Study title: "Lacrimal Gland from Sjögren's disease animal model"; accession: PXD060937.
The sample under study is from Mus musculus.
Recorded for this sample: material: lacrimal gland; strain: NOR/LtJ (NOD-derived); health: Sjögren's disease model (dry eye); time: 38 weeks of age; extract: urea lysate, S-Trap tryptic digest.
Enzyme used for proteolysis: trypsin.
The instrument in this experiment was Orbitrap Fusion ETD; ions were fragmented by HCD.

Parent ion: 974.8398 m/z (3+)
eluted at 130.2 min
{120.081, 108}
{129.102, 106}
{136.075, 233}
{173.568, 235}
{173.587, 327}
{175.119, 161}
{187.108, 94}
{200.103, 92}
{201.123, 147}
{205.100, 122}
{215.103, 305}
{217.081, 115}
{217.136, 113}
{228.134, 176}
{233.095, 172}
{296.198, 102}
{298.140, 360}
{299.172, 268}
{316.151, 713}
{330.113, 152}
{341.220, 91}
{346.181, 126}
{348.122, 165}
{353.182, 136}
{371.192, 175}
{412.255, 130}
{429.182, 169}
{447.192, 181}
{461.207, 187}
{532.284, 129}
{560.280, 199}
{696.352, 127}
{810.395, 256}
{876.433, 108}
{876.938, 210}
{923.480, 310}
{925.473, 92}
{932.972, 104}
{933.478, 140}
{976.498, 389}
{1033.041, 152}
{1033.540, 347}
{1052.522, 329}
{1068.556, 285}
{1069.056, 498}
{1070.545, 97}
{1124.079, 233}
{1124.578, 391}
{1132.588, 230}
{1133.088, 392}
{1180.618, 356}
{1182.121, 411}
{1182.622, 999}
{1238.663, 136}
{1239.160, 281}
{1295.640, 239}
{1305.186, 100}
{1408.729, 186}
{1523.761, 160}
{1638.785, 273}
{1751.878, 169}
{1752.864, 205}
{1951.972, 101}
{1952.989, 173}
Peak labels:
ion	m/z
y1 +R	175.12
y5	696.35
y6 +N	810.40
y7 +L	923.48
y8 +E	1052.52
y9 +K	1180.62
y10 +D	1295.64
y11 +L	1408.73
y12 +D	1523.76
y13 +D	1638.79
y14 +L	1751.88
y14(2+)	876.43
y15(2+) +L	932.97
y16 +S	1951.97
y16(2+)	976.50
y17(2+) +I	1033.04
y18(2+) +A	1068.56
y19(2+) +Q	1132.59
y20(2+) +V	1182.12
y21(2+) +I	1238.66
b2 +VD	215.10
b3 +T	316.15
b4 +M	447.19
b5 +I	560.28
y19-NH3(2+)	1124.08
b3-H2O	298.14
b4-H2O	429.18
a2	187.11
a5	532.28
QA internal	200.10
IS internal	201.12
TM-CO internal	205.10
DT internal	217.08
VQ internal	228.13
TM internal	233.10
VQA internal	299.17
DTM-H2O internal	330.11
IVQ internal	341.22
TMI internal	346.18
DTM internal	348.12
IVQA internal	412.26
DTMI internal	461.21
immonium Y	136.08
y14(2+) iso1	876.94
y15(2+) iso1	933.48
y17(2+) iso1	1033.54
y18(2+) iso1	1069.06
y19-NH3(2+) iso1	1124.58
y19(2+) iso1	1133.09
y20(2+) iso1	1182.62
y21(2+) iso1	1239.16
y16 iso1	1952.99
Possible identities:
#1 VDTMIVQAISLLDDLDKELNNYIMR (99%)
Chemical formula: C127H212N32O42S2
Theoretical neutral mass: 2921.4878 Da
Precursor mass error: +3.3 ppm
Share of listed intensity explained: 87%
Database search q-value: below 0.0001
Protein match: Nucleolar protein 58 (Nop58, Q6DFW4)
Position in protein: 158-182
Species: Mus musculus
Neutral mass: 2921.498 Da
Residues the ladder does not order: V1-D2, N21-M24